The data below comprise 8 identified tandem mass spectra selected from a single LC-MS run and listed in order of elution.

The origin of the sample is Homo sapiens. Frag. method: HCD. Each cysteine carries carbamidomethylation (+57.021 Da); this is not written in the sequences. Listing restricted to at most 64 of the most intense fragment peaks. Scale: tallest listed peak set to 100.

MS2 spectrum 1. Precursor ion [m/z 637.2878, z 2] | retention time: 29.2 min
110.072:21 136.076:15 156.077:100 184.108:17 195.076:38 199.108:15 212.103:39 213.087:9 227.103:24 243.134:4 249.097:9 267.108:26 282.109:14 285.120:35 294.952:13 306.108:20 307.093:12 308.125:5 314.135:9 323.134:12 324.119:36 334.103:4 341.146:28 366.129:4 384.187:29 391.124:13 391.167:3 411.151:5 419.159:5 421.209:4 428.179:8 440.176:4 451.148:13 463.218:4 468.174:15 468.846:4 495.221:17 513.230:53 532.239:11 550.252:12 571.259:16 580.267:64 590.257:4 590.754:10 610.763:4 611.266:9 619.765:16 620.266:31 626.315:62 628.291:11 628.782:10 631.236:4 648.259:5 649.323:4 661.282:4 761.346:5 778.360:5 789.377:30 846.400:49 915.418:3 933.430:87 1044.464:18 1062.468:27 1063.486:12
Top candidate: NPESGYIEVEH
Match confidence: confident
Formula: C55H80N14O21; Calculated mass: 1272.5622 Da
Fragment assignments:
110.072 21 immonium H
136.076 15 immonium Y
156.077 100 y1
184.108 17 a2
195.076 38 b2-NH3
199.108 15 int. PE-CO
212.103 39 b2
213.087 9 none
227.103 24 int. PE
243.134 4 int. IE
249.097 9 none
267.108 26 y2-H2O
282.109 14 none
285.120 35 y2
294.952 13 none
306.108 20 none
307.093 12 none
308.125 5 int. SGY
314.135 9 int. PES
323.134 12 b3-H2O
324.119 36 b3-NH3
334.103 4 none
341.146 28 b3
366.129 4 none
384.187 29 y3
391.124 13 none
391.167 3 none
411.151 5 b4-NH3
419.159 5 none
421.209 4 int. SGYI
428.179 8 b4
440.176 4 none
451.148 13 none
463.218 4 int. GYIE
468.174 15 b5-NH3
468.846 4 none
495.221 17 y4-H2O
513.230 53 y4
532.239 11 none
550.252 12 none
571.259 16 y10-H2O++
580.267 64 y10++
590.257 4 none
590.754 10 none
610.763 4 none
611.266 9 none
619.765 16 none
620.266 31 a6
626.315 62 y5
628.291 11 none
628.782 10 none
631.236 4 b6-NH3
648.259 5 b6
649.323 4 none
661.282 4 none
761.346 5 b7
778.360 5 none
789.377 30 y6
846.400 49 y7
915.418 3 y8-H2O
933.430 87 y8
1044.464 18 y9-H2O
1062.468 27 y9
1063.486 12 none

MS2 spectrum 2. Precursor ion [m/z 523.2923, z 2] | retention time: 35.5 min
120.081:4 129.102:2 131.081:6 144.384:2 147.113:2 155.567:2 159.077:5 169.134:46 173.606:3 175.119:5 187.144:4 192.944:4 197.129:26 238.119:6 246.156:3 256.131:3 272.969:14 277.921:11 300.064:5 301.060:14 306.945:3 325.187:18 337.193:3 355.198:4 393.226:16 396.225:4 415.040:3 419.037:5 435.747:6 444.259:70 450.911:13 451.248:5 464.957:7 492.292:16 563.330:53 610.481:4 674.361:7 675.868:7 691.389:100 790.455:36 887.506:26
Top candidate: ASPVQAVFAR
Match confidence: confident
Formula: C47H76N14O13; Calculated mass: 1044.5716 Da
Fragment assignments:
120.081 4 immonium F
129.102 2 none
131.081 6 a2
144.384 2 none
147.113 2 none
155.567 2 none
159.077 5 b2
169.134 46 int. PV-CO
173.606 3 none
175.119 5 y1
187.144 4 none
192.944 4 none
197.129 26 int. PV
238.119 6 b3-H2O
246.156 3 y2
256.131 3 b3
272.969 14 none
277.921 11 none
300.064 5 none
301.060 14 none
306.945 3 none
325.187 18 int. PVQ
337.193 3 none
355.198 4 b4
393.226 16 y3
396.225 4 int. PVQA
415.040 3 none
419.037 5 none
435.747 6 y8-NH3++
444.259 70 y8++
450.911 13 none
451.248 5 none
464.957 7 none
492.292 16 y4
563.330 53 y5
610.481 4 none
674.361 7 y6-NH3
675.868 7 none
691.389 100 y6
790.455 36 y7
887.506 26 y8

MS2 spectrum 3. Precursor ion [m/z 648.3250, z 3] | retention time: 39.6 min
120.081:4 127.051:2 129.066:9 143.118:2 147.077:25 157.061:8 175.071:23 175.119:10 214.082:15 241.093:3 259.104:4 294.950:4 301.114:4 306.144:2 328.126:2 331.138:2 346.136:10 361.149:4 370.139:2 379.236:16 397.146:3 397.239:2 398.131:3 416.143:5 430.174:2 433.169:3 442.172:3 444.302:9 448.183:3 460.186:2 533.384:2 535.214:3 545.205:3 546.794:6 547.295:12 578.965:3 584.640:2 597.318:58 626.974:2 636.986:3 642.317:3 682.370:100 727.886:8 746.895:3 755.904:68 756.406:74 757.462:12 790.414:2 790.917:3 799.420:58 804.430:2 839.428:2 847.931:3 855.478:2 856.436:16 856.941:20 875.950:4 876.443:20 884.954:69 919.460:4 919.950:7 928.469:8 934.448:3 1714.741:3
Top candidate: SSGNSFAVTGYDLAEIRR
Match confidence: confident
Formula: C83H131N25O29; Calculated mass: 1941.9545 Da
Fragment assignments:
120.081 4 immonium F
127.051 2 none
129.066 9 none
143.118 2 none
147.077 25 a2
157.061 8 b2-H2O
175.071 23 b2
175.119 10 y1
214.082 15 b3-H2O
241.093 3 int. SGN-H2O
259.104 4 int. SGN
294.950 4 none
301.114 4 none
306.144 2 int. SFA
328.126 2 b4-H2O
331.138 2 none
346.136 10 b4
361.149 4 none
370.139 2 none
379.236 16 y6++
397.146 3 none
397.239 2 none
398.131 3 none
416.143 5 b5-NH3
430.174 2 none
433.169 3 b5
442.172 3 none
444.302 9 y3
448.183 3 none
460.186 2 none
533.384 2 none
535.214 3 none
545.205 3 none
546.794 6 y9++
547.295 12 none
578.965 3 none
584.640 2 none
597.318 58 y10++
626.974 2 none
636.986 3 none
642.317 3 precursor-H2O+++
682.370 100 y12++
727.886 8 none
746.895 3 y13-H2O++
755.904 68 y13++
756.406 74 y13++ M+1
757.462 12 y6
790.414 2 y14-H2O++
790.917 3 y14-H2O++ M+1
799.420 58 y14++
804.430 2 none
839.428 2 none
847.931 3 y15-NH3++
855.478 2 none
856.436 16 y15++
856.941 20 y15++ M+1
875.950 4 y16-H2O++
876.443 20 y16-NH3++
884.954 69 y16++
919.460 4 y17-H2O++
919.950 7 y17-NH3++
928.469 8 y17++
934.448 3 none
1714.741 3 none

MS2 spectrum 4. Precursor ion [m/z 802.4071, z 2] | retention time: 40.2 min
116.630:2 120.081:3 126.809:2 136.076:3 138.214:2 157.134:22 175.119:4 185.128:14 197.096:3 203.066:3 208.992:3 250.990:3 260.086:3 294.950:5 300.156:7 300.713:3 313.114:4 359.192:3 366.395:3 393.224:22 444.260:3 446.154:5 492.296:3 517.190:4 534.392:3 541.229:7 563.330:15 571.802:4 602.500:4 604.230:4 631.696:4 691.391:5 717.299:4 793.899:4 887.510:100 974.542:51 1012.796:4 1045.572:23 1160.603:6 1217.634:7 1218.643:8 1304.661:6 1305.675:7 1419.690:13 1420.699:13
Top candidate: ALDSGDASPVQAVFAR
Match confidence: confident
Formula: C69H110N20O24; Calculated mass: 1602.8002 Da
Fragment assignments:
116.630 2 none
120.081 3 immonium F
126.809 2 none
136.076 3 none
138.214 2 none
157.134 22 a2
175.119 4 y1
185.128 14 b2
197.096 3 none
203.066 3 int. DS
208.992 3 none
250.990 3 none
260.086 3 int. DSG
294.950 5 none
300.156 7 b3
300.713 3 none
313.114 4 none
359.192 3 none
366.395 3 none
393.224 22 y3
444.260 3 y8++
446.154 5 none
492.296 3 y4
517.190 4 none
534.392 3 none
541.229 7 b6-H2O
563.330 15 y5
571.802 4 y11-H2O++
602.500 4 none
604.230 4 none
631.696 4 none
691.391 5 y6
717.299 4 b8
793.899 4 precursor-NH3++
887.510 100 y8
974.542 51 y9
1012.796 4 none
1045.572 23 y10
1160.603 6 y11
1217.634 7 y12
1218.643 8 y12 M+1
1304.661 6 y13
1305.675 7 y13 M+1
1419.690 13 y14
1420.699 13 y14 M+1

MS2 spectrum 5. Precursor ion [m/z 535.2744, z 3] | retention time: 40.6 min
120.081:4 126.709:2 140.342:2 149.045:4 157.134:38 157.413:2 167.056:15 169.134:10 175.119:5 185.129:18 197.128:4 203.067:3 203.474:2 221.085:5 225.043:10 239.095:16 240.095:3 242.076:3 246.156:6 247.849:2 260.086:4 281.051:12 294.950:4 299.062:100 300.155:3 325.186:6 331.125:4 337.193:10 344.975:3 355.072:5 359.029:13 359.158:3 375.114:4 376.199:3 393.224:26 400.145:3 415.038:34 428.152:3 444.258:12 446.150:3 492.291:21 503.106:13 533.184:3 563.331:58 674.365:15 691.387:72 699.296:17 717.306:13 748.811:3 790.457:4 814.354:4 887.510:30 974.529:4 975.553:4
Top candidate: ALDSGDASPVQAVFAR
Match confidence: confident
Formula: C69H110N20O24; Calculated mass: 1602.8002 Da
Fragment assignments:
120.081 4 immonium F
126.709 2 none
140.342 2 none
149.045 4 none
157.134 38 a2
157.413 2 none
167.056 15 none
169.134 10 int. PV-CO
175.119 5 y1
185.129 18 b2
197.128 4 int. PV
203.067 3 int. DS
203.474 2 none
221.085 5 none
225.043 10 none
239.095 16 none
240.095 3 none
242.076 3 int. DSG-H2O
246.156 6 y2
247.849 2 none
260.086 4 int. DSG
281.051 12 none
294.950 4 none
299.062 100 none
300.155 3 b3
325.186 6 int. PVQ
331.125 4 int. SGDA
337.193 10 none
344.975 3 none
355.072 5 none
359.029 13 none
359.158 3 none
375.114 4 int. DSGD
376.199 3 y3-NH3
393.224 26 y3
400.145 3 none
415.038 34 none
428.152 3 none
444.258 12 y8++
446.150 3 none
492.291 21 y4
503.106 13 none
533.184 3 none
563.331 58 y5
674.365 15 y6-NH3
691.387 72 y6
699.296 17 b8-H2O
717.306 13 b8
748.811 3 none
790.457 4 y7
814.354 4 b9
887.510 30 y8
974.529 4 none
975.553 4 none

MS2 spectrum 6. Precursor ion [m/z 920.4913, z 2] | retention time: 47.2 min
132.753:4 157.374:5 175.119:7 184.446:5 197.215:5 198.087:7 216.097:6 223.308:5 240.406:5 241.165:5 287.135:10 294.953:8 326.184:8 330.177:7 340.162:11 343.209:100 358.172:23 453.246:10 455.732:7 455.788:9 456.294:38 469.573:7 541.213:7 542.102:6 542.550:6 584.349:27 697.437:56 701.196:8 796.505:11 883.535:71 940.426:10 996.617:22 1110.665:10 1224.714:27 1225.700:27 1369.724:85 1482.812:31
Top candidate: (+42.01)-SAAALCNNLSVLQLPAR
Match confidence: confident
Formula: C78H134N24O25S; Calculated mass: 1838.9673 Da
Fragment assignments:
132.753 4 none
157.374 5 none
175.119 7 y1
184.446 5 none
197.215 5 none
198.087 7 none
216.097 6 none
223.308 5 none
240.406 5 none
241.165 5 none
287.135 10 none
294.953 8 none
326.184 8 y3-NH3
330.177 7 none
340.162 11 none
343.209 100 y3
358.172 23 none
453.246 10 none
455.732 7 none
455.788 9 none
456.294 38 y4
469.573 7 none
541.213 7 none
542.102 6 none
542.550 6 none
584.349 27 y5
697.437 56 y6
701.196 8 none
796.505 11 y7
883.535 71 y8
940.426 10 b9-NH3
996.617 22 y9
1110.665 10 y10
1224.714 27 y11
1225.700 27 none
1369.724 85 none
1482.812 31 none

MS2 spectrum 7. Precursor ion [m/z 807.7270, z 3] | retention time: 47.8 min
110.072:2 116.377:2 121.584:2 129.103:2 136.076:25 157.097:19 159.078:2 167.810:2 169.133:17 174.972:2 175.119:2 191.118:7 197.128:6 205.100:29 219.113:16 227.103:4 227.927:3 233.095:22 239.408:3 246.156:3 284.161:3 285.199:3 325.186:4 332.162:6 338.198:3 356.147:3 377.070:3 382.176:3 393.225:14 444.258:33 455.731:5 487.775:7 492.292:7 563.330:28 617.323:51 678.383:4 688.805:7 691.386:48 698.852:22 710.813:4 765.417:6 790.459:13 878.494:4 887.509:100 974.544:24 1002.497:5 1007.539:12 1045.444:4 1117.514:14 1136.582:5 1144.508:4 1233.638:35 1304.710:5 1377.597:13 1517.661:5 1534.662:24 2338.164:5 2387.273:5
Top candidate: TMVYWHALDSGDASPVQAVFAR
Match confidence: confident
Formula: C109H161N29O32S; Calculated mass: 2420.1583 Da
Fragment assignments:
110.072 2 immonium H
116.377 2 none
121.584 2 none
129.103 2 none
136.076 25 immonium Y
157.097 19 none
159.078 2 int. AS
167.810 2 none
169.133 17 int. PV-CO
174.972 2 none
175.119 2 y1
191.118 7 int. FA-CO
197.128 6 int. PV
205.100 29 a2
219.113 16 int. FA
227.103 4 none
227.927 3 none
233.095 22 b2
239.408 3 none
246.156 3 y2
284.161 3 int. SPV
285.199 3 none
325.186 4 int. PVQ
332.162 6 b3
338.198 3 none
356.147 3 none
377.070 3 none
382.176 3 none
393.225 14 y3
444.258 33 y8++
455.731 5 none
487.775 7 y9++
492.292 7 y4
563.330 28 y5
617.323 51 none
678.383 4 none
688.805 7 b12++
691.386 48 y6
698.852 22 none
710.813 4 none
765.417 6 none
790.459 13 y7
878.494 4 none
887.509 100 y8
974.544 24 y9
1002.497 5 none
1007.539 12 none
1045.444 4 none
1117.514 14 b9
1136.582 5 none
1144.508 4 none
1233.638 35 none
1304.710 5 none
1377.597 13 none
1517.661 5 none
1534.662 24 b14
2338.164 5 none
2387.273 5 none

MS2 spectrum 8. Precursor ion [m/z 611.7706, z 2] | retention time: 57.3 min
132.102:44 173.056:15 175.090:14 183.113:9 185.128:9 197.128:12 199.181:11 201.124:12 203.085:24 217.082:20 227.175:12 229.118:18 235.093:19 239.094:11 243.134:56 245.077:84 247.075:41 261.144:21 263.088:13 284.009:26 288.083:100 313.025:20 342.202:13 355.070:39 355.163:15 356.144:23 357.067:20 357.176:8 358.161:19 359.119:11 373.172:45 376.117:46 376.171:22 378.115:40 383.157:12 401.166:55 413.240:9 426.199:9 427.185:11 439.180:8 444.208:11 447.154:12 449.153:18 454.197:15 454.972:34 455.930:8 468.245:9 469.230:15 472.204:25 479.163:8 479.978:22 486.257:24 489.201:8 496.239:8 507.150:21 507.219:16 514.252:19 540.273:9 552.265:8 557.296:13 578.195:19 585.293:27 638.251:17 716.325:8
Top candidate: GDDLLAMMDEL
Match confidence: confident
Formula: C50H83N11O20S2; Calculated mass: 1221.5257 Da
Fragment assignments:
132.102 44 y1
173.056 15 b2
175.090 14 none
183.113 9 none
185.128 9 none
197.128 12 none
199.181 11 none
201.124 12 none
203.085 24 none
217.082 20 none
227.175 12 none
229.118 18 none
235.093 19 none
239.094 11 none
243.134 56 y2-H2O
245.077 84 none
247.075 41 none
261.144 21 y2
263.088 13 none
284.009 26 none
288.083 100 b3
313.025 20 none
342.202 13 int. DLL
355.070 39 none
355.163 15 none
356.144 23 none
357.067 20 none
357.176 8 none
358.161 19 y3-H2O
359.119 11 none
373.172 45 a4
376.117 46 int. MDE
376.171 22 y3
378.115 40 int. MMD
383.157 12 b4-H2O
401.166 55 b4
413.240 9 int. DLLA
426.199 9 none
427.185 11 none
439.180 8 none
444.208 11 none
447.154 12 none
449.153 18 int. AMMD
454.197 15 none
454.972 34 none
455.930 8 none
468.245 9 none
469.230 15 none
472.204 25 none
479.163 8 none
479.978 22 none
486.257 24 a5
489.201 8 y4-H2O
496.239 8 b5-H2O
507.150 21 none
507.219 16 none
514.252 19 b5
540.273 9 none
552.265 8 none
557.296 13 a6
578.195 19 none
585.293 27 b6
638.251 17 y5
716.325 8 b7